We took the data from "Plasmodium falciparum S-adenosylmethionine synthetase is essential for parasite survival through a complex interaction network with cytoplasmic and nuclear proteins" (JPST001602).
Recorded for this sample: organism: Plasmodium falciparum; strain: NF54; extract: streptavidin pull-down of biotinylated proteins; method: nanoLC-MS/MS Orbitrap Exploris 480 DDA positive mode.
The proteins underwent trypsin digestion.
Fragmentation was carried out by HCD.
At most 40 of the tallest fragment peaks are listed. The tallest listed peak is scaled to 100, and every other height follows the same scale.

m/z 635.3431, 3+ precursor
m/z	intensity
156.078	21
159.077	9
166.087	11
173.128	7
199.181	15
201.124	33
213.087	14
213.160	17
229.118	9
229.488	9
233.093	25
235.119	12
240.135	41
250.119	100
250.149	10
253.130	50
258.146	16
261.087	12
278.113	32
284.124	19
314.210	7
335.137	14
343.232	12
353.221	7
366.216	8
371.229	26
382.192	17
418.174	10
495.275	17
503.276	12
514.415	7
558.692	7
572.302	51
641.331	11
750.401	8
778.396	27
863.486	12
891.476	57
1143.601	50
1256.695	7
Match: NYGTVLIPDALLMHLPH
Estimated probability: 0.99
Competing matches: -
Mods: none
Molecular formula: C88H138N22O23S
Precursor mass error: +2.6 ppm
Matched intensity: 73%
Measured neutral mass: 1903.007 Da
Termini: one end was not made by the enzyme
Order not fixed by the main ion series: N1-Y2, T4-L6, P8-M13
Explained peaks:
156.078  y1
253.130  y2
366.216  y3
503.276  y4
1143.601  y10
572.302  y10 2+
1256.695  y11
278.113  b2
335.137  b3
235.119  y2-H2O
261.087  b2-NH3
418.174  b4-H2O
250.119  a2
159.077  int GT
173.128  int TV-CO
201.124  int TV
213.087  int PD
213.160  int VL
240.135  int GTV-H2O
258.146  int GTV
284.124  int PDA
314.210  int TVL
371.229  int GTVL
382.192  int LMH
495.275  int LLMH